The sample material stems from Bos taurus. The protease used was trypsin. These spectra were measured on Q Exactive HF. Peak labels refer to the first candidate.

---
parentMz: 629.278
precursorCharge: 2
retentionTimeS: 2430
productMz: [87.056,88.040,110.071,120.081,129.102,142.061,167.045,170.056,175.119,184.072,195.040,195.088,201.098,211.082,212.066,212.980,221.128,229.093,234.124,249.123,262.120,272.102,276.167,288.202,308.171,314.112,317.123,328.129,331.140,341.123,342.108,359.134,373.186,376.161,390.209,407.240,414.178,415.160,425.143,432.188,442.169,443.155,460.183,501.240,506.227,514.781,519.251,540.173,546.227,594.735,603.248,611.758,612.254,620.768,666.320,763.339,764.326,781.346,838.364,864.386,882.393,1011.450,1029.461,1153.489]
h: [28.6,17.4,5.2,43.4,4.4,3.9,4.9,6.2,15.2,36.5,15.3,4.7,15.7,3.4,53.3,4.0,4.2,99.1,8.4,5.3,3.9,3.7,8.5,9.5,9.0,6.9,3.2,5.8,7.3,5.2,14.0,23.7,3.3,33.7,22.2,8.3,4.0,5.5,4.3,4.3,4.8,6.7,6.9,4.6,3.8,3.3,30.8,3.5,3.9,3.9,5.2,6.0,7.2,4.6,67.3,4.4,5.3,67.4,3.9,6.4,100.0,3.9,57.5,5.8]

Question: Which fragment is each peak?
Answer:
882.393,y7
229.093,b2
781.346,y6
666.320,y5
1029.461,y8
212.066,b2-NH3
120.081,immonium F
376.161,b3
519.251,y4
87.056,a1
359.134,b3-NH3
390.209,y3
88.040,immonium D
201.098,a2
175.119,y1
276.167,y2
234.124,int NF-CO
460.183,b4-NH3
864.386,y7-H2O
764.326,y6-NH3
249.123,int FT
620.768,prec-NH3^2
501.240,y4-H2O
763.339,y6-H2O
221.128,int FT-CO
1011.450,y8-H2O
262.120,int NF
506.227,y8-H2O^2
211.082,b2-H2O
373.186,y3-NH3

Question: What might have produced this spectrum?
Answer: NNFTDFENTR
Confidence in the match: almost certain, 99%
Other contenders: none in contention